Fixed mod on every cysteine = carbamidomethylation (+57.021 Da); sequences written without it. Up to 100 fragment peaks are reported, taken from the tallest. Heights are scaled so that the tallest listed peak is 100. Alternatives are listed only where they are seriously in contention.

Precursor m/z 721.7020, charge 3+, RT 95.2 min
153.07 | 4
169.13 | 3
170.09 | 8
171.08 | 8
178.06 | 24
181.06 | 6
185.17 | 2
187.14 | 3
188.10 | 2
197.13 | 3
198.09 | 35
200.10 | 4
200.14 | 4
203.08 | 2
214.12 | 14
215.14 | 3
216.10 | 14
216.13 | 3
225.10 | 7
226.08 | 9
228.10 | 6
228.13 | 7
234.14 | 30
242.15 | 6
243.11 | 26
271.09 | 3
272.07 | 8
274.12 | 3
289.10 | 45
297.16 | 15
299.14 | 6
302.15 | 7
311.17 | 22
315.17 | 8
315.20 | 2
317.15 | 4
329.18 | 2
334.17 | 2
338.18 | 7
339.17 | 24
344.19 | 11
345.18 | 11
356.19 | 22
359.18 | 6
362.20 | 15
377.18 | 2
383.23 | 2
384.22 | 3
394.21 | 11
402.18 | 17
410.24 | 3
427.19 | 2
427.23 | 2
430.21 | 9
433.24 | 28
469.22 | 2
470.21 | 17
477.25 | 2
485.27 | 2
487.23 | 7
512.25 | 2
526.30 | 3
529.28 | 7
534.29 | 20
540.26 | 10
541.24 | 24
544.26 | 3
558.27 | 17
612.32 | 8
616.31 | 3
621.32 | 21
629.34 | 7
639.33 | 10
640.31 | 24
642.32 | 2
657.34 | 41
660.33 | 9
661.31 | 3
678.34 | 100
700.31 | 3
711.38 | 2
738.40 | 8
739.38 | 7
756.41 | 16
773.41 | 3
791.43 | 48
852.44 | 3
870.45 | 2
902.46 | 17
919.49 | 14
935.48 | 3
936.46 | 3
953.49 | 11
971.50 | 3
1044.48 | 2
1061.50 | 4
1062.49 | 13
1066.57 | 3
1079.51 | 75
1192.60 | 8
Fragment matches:
234.14 y2
362.20 y3
433.24 y4
534.29 y5
621.32 y6
678.34 y7
791.43 y8
919.49 y9
1079.51 y10
540.26 y10++
1192.60 y11
243.11 b2
356.19 b3
487.23 b4
558.27 b5
657.34 b6
756.41 b7
870.45 b8
971.50 b9
216.13 y2-H2O
344.19 y3-H2O
345.18 y3-NH3
660.33 y7-H2O
661.31 y7-NH3
773.41 y8-H2O
902.46 y9-NH3
1061.50 y10-H2O
1062.49 y10-NH3
225.10 b2-H2O
226.08 b2-NH3
338.18 b3-H2O
339.17 b3-NH3
469.22 b4-H2O
470.21 b4-NH3
541.24 b5-NH3
639.33 b6-H2O
640.31 b6-NH3
738.40 b7-H2O
739.38 b7-NH3
852.44 b8-H2O
953.49 b9-H2O
1066.57 b10-H2O
629.34 a6
187.14 int TI-CO
188.10 int NT-CO
197.13 int TI-H2O
198.09 int NT-H2O
200.10 int AQ
200.14 int NI-CO
203.08 int MA
214.12 int VN
215.14 int TI
216.10 int NT
228.13 int NI
242.15 int QL
274.12 int IC
289.10 int CQ
297.16 int VNT-H2O
302.15 int MAV
311.17 int NTI-H2O
315.17 int VNT
317.15 int GSTA
329.18 int NTI
359.18 int NIM
384.22 int AVVN
402.18 int ICQ
430.21 int NIMA
Assignment: QNIMAVVNTICQLGSTAQSK
Match confidence: very strong
Modified residues: only the fixed ones | Formula: C89H155N27O31S2 | Calculated monoisotopic mass: 2162.0824 Da | Bond coverage: 17 of 19 | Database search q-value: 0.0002 | Precursor neutral mass: 2162.084 Da | Order not fixed by the main ion series: Q1-N2, S19-K20

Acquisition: Proteins were digested with trypsin. Instrument for these spectra: Q Exactive.